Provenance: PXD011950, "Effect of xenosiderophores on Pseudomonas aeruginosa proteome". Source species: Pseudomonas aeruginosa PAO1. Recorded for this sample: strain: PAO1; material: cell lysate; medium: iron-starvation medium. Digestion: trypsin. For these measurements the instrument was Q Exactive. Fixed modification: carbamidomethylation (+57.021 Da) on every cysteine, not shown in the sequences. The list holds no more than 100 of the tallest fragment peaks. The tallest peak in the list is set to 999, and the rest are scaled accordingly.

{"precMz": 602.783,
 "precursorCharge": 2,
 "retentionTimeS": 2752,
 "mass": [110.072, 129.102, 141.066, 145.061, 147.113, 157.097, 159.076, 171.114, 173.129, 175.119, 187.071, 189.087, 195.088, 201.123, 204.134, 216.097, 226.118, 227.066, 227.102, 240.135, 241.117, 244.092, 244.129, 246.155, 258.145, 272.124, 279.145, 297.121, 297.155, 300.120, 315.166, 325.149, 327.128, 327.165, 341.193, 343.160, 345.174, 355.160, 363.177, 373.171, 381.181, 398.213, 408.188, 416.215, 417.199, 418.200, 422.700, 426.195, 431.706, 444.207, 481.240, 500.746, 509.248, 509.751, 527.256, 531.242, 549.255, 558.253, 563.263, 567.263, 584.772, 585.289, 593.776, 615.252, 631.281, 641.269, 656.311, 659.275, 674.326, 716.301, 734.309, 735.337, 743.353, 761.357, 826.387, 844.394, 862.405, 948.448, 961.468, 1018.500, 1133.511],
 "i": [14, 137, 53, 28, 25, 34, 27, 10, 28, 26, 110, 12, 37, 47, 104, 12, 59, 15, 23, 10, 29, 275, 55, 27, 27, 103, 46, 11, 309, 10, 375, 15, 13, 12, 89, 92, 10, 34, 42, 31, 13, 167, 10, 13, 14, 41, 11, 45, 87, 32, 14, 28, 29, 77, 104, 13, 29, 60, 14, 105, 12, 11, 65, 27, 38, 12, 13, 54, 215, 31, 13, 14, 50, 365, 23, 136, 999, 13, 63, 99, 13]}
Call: AN(deam)GVTSFEGHGK
Confidence in the match: 99%
Close rivals: none found
Monoisotopic mass: 1203.5520 Da
Explained intensity: 80%
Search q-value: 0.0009
Protein: Dihydrolipoyl dehydrogenase (lpdG, Q9I3D1)
Measured neutral mass: 1203.551 Da
Peak labels:
m/z 147.11: y1
m/z 204.13: y2
m/z 341.19: y3
m/z 398.21: y4
m/z 527.26: y5
m/z 674.33: y6
m/z 761.36: y7
m/z 381.18: y7²⁺
m/z 862.41: y8
m/z 431.71: y8²⁺
m/z 961.47: y9
m/z 481.24: y9²⁺
m/z 1018.50: y10
m/z 509.75: y10²⁺
m/z 1133.51: y11
m/z 567.26: y11²⁺
m/z 187.07: b2
m/z 244.09: b3
m/z 343.16: b4
m/z 444.21: b5
m/z 531.24: b6
m/z 129.10: y1-H2O
m/z 509.25: y5-H2O
m/z 656.31: y6-H2O
m/z 743.35: y7-H2O
m/z 844.39: y8-H2O
m/z 422.70: y8-H2O²⁺
m/z 500.75: y10-H2O²⁺
m/z 558.25: y11-H2O²⁺
m/z 227.07: b3-NH3
m/z 325.15: b4-H2O
m/z 426.20: b5-H2O
m/z 159.08: a2
m/z 216.10: a3
m/z 315.17: a4
m/z 416.22: a5
m/z 593.78: p-H2O²⁺
m/z 157.10: internal GV
m/z 173.13: internal VT-CO
m/z 189.09: internal TS
m/z 195.09: internal GH
m/z 201.12: internal VT
m/z 240.14: internal GVT-H2O
m/z 258.15: internal GVT
m/z 272.12: internal N(deam)GV
m/z 345.17: internal GVTS
m/z 373.17: internal N(deam)GVT
m/z 110.07: Imm-H